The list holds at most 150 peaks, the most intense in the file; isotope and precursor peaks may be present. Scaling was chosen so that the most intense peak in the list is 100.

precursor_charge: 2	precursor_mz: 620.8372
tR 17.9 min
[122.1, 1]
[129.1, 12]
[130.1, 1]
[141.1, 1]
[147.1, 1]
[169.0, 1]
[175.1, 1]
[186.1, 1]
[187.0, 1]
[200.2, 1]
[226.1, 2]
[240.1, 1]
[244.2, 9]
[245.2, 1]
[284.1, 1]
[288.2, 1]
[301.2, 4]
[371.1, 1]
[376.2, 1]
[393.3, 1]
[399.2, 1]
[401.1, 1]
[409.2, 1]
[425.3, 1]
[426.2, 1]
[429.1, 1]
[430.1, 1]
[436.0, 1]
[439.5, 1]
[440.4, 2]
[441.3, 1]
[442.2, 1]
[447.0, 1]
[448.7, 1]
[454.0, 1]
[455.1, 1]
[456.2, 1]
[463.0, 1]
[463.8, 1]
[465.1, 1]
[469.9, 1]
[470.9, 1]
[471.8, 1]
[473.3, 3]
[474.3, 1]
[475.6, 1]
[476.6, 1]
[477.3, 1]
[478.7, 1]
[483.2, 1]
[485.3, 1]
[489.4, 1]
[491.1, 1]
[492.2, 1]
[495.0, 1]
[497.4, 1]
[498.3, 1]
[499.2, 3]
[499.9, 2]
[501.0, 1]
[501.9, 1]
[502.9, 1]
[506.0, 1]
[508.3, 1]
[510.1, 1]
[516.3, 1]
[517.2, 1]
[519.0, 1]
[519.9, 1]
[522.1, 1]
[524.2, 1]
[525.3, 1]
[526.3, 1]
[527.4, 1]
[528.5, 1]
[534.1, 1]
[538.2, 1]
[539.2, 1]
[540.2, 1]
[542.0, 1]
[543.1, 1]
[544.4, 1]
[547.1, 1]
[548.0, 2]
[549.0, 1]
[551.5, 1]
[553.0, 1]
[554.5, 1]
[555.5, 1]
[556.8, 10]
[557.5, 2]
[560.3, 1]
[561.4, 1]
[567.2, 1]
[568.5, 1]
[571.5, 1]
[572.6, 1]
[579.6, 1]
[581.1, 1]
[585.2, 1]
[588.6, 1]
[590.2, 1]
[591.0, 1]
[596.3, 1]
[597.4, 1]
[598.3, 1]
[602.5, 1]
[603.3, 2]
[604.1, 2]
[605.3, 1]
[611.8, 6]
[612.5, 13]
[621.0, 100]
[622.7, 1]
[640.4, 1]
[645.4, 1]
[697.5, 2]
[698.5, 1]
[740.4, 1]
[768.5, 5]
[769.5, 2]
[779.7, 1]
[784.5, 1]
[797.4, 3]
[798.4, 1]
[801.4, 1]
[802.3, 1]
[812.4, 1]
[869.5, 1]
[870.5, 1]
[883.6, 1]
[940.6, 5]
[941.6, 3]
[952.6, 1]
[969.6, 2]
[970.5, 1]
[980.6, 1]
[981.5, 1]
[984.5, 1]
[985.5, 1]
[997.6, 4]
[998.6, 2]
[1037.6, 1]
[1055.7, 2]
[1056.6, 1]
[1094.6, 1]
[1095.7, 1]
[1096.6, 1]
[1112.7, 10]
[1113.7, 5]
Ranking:
#1 KGDGDATRPVPK: high, 99%
Mods: none; Chemical formula: C52H89N17O18; Precursor mass error: +2.2 ppm; Bonds covered: 10 of 11; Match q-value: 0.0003; Protein's organism: Trypanosoma brucei; Observed mass: 1239.660 Da
Annotation: 129.1 -> y1-H2O, 147.1 -> y1, 169.0 -> b2-NH3, 186.1 -> b2, 226.1 -> y2-H2O, 244.2 -> y2, 284.1 -> b3-NH3, 301.2 -> b3, 440.4 -> y4, 441.3 -> y4 iso1, 470.9 -> y9(2+), 473.3 -> b5, 474.3 -> b5 iso1, 526.3 -> b6-H2O, 528.5 -> y10(2+), 556.8 -> y11(2+), 596.3 -> y5, 611.8 -> precursor-H2O(2+), 645.4 -> b7, 697.5 -> y6, 698.5 -> y6 iso1, 768.5 -> y7, 769.5 -> y7 iso1, 801.4 -> b8, 802.3 -> b8 iso1, 883.6 -> y8, 940.6 -> y9, 941.6 -> y9 iso1, 969.6 -> a10, 980.6 -> b10-NH3, 981.5 -> b10-NH3 iso1, 997.6 -> b10, 998.6 -> b10 iso1, 1037.6 -> y10-H2O, 1055.7 -> y10, 1056.6 -> y10 iso1, 1112.7 -> y11, 1113.7 -> y11 iso1

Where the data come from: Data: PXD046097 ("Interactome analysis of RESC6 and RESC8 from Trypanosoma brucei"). Sample from Trypanosoma brucei. Experimental condition: strain: procyclic form 29-13; material: mitochondrial extract; extract: streptavidin pulldown of biotinylated proteins; genotype: RESC6-TurboID, RESC14 RNAi. Proteolytic enzyme: trypsin. MS instrument: Orbitrap Fusion Lumos | fragmentation: HCD. MS2 resolution: low (0.5 m/z tolerance).